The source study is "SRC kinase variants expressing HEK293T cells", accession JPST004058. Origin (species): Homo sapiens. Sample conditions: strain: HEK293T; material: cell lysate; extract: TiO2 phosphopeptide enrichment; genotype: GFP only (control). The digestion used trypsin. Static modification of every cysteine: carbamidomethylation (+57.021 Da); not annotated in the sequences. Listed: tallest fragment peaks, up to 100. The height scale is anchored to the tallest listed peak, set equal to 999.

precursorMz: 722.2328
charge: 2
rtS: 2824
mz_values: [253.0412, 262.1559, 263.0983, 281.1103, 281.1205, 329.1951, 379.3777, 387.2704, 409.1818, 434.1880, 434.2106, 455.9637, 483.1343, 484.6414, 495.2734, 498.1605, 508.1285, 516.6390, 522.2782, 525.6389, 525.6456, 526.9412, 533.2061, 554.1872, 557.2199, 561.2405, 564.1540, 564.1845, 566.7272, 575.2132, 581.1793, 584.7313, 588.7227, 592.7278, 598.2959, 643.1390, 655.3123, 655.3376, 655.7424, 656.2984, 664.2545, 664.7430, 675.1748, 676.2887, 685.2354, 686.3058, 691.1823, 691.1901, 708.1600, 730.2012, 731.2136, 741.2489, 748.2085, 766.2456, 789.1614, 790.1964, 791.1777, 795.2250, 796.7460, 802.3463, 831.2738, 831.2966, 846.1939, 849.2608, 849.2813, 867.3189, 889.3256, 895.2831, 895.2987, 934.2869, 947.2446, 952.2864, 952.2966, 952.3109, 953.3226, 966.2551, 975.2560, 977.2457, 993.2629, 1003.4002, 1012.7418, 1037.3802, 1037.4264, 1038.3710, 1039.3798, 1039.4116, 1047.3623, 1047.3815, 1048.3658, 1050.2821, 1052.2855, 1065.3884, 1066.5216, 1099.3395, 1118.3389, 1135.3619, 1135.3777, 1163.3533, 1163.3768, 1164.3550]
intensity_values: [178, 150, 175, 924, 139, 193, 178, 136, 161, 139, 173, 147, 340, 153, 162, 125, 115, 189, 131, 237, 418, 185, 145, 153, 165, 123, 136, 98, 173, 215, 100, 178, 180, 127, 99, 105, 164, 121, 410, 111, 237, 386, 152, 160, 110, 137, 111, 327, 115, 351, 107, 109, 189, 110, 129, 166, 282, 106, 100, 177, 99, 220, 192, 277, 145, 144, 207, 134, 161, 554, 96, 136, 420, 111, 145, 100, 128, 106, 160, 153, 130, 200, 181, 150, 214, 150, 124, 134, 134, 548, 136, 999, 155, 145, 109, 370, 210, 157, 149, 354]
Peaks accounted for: 281.11: y2 +FD, 598.30: y5 +FGL, 655.31: y6 +G, 802.35: y7 +M(ox), 789.16: b6, 846.19: b7 +G, 993.26: b8 +F, 1050.28: b9 +G, 1163.35: b10 +L, 263.10: y2-H2O, 691.19: b6-H3PO4, 748.21: b7-H3PO4, 895.28: b8-H3PO4, 975.26: b8-H2O, 952.30: b9-H3PO4, 1065.39: b10-H3PO4, 1135.38: a10
What it could be:
  ES(ph)DDDM(ox)GFGLFD: almost certain
Modifications: phosphorylation on S2 and oxidation on M6; Matched intensity: 26%; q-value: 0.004; Measured neutral mass: 1442.451 Da; Specificity: one end was not made by the enzyme; Residues the ladder does not order: E1-D5, F11-D12